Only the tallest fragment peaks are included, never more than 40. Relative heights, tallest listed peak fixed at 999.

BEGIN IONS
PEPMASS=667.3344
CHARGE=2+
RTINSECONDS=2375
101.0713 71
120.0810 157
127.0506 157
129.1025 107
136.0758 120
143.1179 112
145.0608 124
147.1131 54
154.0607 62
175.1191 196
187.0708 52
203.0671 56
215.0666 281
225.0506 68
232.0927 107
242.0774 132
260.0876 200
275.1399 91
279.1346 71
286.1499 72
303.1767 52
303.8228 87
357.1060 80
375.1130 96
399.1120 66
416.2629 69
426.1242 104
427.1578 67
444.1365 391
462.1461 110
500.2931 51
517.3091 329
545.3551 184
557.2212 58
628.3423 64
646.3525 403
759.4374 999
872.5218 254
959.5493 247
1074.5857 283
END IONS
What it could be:
  [+57.0215]-DSDSILETLQR - 75%
Identified fragments: {"101.0713": "immonium Q", "145.0608": "a1", "175.1191": "y1", "203.0671": "internal SD", "232.0927": "a2", "242.0774": "b2-H2O", "260.0876": "b2", "286.1499": "y2-NH3", "303.1767": "y2", "357.1060": "b3-H2O", "375.1130": "b3", "416.2629": "y3", "444.1365": "b4-H2O", "462.1461": "b4", "517.3091": "y4", "557.2212": "b5-H2O", "628.3423": "y5-H2O", "646.3525": "y5", "759.4374": "y6", "872.5218": "y7", "959.5493": "y8", "1074.5857": "y9"}

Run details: Origin (species): Mus musculus. Proteins were subjected to digestion with trypsin. For these measurements the instrument was Q Exactive HF.